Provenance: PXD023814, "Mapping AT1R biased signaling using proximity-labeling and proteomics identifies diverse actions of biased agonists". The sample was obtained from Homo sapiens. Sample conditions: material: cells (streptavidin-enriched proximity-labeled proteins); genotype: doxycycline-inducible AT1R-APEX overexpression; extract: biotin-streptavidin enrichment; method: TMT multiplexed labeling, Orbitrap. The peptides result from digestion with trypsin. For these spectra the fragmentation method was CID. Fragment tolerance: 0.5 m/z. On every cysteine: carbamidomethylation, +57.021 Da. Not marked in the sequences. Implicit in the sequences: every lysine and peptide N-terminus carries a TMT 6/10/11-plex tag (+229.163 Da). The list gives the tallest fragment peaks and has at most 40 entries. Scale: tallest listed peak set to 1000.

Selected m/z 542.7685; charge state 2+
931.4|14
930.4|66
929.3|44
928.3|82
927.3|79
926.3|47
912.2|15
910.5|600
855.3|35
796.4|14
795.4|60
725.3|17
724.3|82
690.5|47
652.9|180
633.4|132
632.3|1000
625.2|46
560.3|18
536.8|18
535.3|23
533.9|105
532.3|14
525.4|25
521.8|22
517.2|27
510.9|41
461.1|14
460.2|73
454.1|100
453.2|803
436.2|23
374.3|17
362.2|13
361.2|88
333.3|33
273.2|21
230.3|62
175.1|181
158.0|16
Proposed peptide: MVGDYDR
Probability: 99%
Mods: only the fixed ones
Elemental formula: C43[13C]4H74N11[15N]O15S
Explained intensity: 79%
Source protein: Occludin (OCLN, Q16625)
Protein positions: 513-519
Observed mass: 1083.522 Da
Order taken from the database: none
Assignments: 175.1 [y1+] | 453.2 [y3+] | 625.2 [y5+] | 724.3 [y6+] | 361.2 [b1+] | 460.2 [b2+] | 517.2 [b3+] | 632.3 [b4+] | 795.4 [b5+] | 910.5 [b6+] | 436.2 [y3-NH3+] | 333.3 [a1+] | 533.9 [parent-H2O++] | 362.2 [b1+ M+1] | 454.1 [y3+ M+1] | 461.1 [b2+ M+1] | 633.4 [b4+ M+1] | 725.3 [y6+ M+1] | 796.4 [b5+ M+1]